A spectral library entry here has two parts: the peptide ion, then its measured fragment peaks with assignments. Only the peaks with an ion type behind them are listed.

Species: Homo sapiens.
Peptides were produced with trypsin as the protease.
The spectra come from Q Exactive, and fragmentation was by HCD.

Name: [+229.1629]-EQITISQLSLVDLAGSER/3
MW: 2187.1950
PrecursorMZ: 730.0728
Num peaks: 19
175.119 36 y1
201.124 19 internal-IS
216.098 17 y4-NH3²⁺
230.170 89 intact tag
448.215 34 y4
487.272 52 b2
519.252 26 y5
600.356 52 b3
632.336 65 y6
683.392 44 b4-H2O
701.404 100 b4
747.365 35 y7
814.487 54 b5
846.432 47 y8
883.509 17 b6-H2O
901.521 28 b6
959.522 19 y9
1029.573 22 b7
1046.549 35 y10
Match confidence: almost certain, 99%

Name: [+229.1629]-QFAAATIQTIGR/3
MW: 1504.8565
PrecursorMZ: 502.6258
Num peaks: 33
120.081 15 immonium F
155.082 5 internal-AT-H2O
158.092 12 y1-NH3
173.092 5 internal-AT
175.119 17 y1
187.144 27 internal-TI-CO
212.103 8 internal-QT-H2O
215.114 15 y2-NH3
215.139 5 internal-TI
230.113 7 internal-QT
230.170 18 intact tag
232.140 18 y2
278.663 5 y5-H2O²⁺
328.198 5 y3-NH3
330.234 11 a1
345.224 17 y3
358.228 54 b1
446.272 47 y4
477.301 11 a2
505.297 67 b2
548.339 11 a3
556.320 24 y5-H2O
557.303 23 y5-NH3
574.330 67 y5
576.334 98 b3
619.377 12 a4
647.371 100 b4
687.414 24 y6
690.413 6 a5
718.408 44 b5
788.463 13 y7
801.445 33 b6-H2O
819.456 20 b6
Match confidence: almost certain, 99%